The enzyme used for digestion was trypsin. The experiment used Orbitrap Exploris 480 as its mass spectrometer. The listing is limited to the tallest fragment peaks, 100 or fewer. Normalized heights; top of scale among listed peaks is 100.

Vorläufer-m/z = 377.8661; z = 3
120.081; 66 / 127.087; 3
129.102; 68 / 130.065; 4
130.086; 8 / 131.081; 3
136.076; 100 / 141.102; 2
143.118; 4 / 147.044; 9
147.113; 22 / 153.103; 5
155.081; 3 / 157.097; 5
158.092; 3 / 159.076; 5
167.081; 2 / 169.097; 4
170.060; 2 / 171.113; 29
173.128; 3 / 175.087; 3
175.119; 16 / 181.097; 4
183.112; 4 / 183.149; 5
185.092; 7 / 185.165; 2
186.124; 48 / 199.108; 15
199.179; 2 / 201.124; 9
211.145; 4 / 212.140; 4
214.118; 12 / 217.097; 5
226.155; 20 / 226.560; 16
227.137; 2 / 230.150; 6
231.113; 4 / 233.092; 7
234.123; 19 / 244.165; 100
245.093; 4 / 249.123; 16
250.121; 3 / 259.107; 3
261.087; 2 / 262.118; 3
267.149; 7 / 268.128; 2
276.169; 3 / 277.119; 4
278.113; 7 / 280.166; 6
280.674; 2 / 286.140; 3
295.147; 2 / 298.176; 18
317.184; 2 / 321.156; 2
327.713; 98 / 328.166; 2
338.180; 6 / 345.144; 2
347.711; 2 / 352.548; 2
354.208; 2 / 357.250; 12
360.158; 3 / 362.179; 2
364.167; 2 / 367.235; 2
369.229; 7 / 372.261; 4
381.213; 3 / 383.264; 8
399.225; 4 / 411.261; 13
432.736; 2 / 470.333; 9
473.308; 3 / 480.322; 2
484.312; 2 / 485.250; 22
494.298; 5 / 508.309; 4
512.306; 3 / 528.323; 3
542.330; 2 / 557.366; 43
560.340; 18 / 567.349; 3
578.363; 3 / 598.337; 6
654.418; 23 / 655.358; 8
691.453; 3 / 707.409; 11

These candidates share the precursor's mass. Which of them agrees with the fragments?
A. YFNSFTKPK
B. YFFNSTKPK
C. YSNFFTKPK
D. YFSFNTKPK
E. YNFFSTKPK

YNFFSTKPK, option E. Looking at matched b and y ions, we get 6 for A, 6 for B, 4 for C, 4 for D and 9 for E.

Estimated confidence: 0.99
Explained peaks:
ion	m/z
F immonium	120.08
y1-H2O	129.10
y1-NH3	130.09
Y immonium	136.08
y1	147.11
y2-H2O	226.16
y2-NH3	227.14
y2	244.17
a2	250.12
b2-NH3	261.09
b2	278.11
y5++	280.67
int STK	317.18
y6++	354.21
y3	372.26
y4	473.31
y5-H2O	542.33
y5	560.34
y6	707.41